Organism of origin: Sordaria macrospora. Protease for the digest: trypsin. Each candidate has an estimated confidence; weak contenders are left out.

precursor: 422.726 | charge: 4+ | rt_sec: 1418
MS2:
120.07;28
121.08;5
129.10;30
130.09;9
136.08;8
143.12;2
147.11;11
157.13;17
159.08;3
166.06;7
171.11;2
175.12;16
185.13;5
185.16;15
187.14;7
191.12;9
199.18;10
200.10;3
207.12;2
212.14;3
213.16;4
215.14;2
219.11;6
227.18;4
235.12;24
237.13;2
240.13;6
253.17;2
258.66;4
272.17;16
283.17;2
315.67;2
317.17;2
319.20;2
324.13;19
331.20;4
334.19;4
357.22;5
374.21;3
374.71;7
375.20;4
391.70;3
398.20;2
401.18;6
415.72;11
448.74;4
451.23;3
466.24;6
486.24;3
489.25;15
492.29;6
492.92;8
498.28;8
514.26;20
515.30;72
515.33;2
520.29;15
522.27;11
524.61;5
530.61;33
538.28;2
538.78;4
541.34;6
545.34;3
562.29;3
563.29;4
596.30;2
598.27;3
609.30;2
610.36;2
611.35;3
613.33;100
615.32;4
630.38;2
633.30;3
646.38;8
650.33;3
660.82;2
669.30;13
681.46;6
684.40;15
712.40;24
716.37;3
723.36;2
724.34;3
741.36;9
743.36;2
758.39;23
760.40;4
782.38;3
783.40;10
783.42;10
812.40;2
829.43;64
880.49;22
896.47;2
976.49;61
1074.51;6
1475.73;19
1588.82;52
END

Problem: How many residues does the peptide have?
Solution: It has 14 residues.

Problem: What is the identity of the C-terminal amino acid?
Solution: Arginine (R).

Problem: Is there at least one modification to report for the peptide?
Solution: No, nothing to report.

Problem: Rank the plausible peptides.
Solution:
1. VLREDVFAQDSRPR, probability 99%

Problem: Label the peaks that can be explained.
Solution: 175.12: y1 | 185.16: a2 | 191.12: int(FA-CO) | 200.10: int(AQ) | 213.16: b2 | 219.11: int(FA) | 272.17: y2 | 315.67: y5^2 | 401.18: int(RED) | 498.28: y4-NH3 | 514.26: int(LRED) | 515.30: y4 | 538.28: y9^2 | 613.33: b5 | 684.40: a6 | 712.40: b6 | 741.36: y6-NH3 | 758.39: y6 | 812.40: y7-NH3 | 829.43: y7 | 976.49: y8 | 1475.73: y12 | 1588.82: y13

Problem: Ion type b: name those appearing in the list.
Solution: b2, b5 and b6.

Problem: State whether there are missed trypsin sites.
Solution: Cleavage did not occur after R3; the total is 1.

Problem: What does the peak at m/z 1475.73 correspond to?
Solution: That peak, m/z 1475.73, is y12: the last 12 residues (REDVFAQDSRPR), charge 1+.

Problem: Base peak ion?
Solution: The peak at m/z 613.33 comes from b5, that is, the first 5 residues (VLRED), charge 1+.